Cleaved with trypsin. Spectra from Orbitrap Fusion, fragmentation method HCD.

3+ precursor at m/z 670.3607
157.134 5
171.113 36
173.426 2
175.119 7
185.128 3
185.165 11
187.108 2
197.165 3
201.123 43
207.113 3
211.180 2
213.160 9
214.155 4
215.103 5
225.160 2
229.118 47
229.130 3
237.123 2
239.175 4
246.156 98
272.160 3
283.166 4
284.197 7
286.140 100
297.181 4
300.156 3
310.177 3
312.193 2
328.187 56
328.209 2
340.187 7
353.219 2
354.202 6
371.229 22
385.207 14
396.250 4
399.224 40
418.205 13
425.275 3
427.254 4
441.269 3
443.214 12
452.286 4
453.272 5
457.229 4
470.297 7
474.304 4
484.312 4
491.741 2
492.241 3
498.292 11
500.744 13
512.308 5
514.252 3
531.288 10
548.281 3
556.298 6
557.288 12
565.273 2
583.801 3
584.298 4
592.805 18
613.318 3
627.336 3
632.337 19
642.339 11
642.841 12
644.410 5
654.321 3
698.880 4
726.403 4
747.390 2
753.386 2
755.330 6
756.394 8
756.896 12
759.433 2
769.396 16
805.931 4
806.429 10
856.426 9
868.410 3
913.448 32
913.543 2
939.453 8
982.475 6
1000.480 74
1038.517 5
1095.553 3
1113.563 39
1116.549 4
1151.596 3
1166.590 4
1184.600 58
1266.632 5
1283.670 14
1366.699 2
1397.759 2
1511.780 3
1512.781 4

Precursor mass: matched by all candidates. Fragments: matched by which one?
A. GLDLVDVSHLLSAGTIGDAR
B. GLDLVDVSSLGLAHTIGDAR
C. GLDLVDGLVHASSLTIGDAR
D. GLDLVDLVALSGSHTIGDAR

D, that is, GLDLVDLVALSGSHTIGDAR.

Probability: 99%
Fragment ions: 286.14 -> b3, 246.16 -> y2, 1000.48 -> y10, 1184.60 -> y12, 328.19 -> internal DLV, 229.12 -> internal LD, 201.12 -> internal LS, 399.22 -> b4, 1113.56 -> y11, 171.11 -> b2, 913.45 -> y9, 371.23 -> a4, 632.34 -> y6, 592.81 -> y12++, 769.40 -> y7, 1283.67 -> y13, 500.74 -> y10++, 418.21 -> y4, 557.29 -> y11++, 443.21 -> internal DLVD, 642.84 -> y13++ iso1, 756.90 -> y15++ iso1, 185.17 -> internal LV-CO, 498.29 -> b5, 642.34 -> y13++, 531.29 -> y5, 856.43 -> y8, 213.16 -> internal LV, 756.39 -> y15++, 470.30 -> a5, 175.12 -> y1, 284.20 -> internal LVA, 982.48 -> y10-H2O, 215.10 -> internal VD, 157.13 -> internal AL-CO, 427.25 -> internal VDLV, 457.23 -> y9++, 1166.59 -> y12-H2O, 805.93 -> y16++, 698.88 -> y14++, 1512.78 -> y15 iso1, 726.40 -> b7, 1095.55 -> y11-H2O, 1511.78 -> y15, 441.27 -> internal LDLV, 613.32 -> b6, 185.13 -> internal AL, 548.28 -> y11-H2O++, 229.13 -> y2-NH3, 583.80 -> y12-H2O++, 272.16 -> internal ALS, 747.39 -> y15-H2O++, 187.11 -> internal VD-CO, 491.74 -> y10-H2O++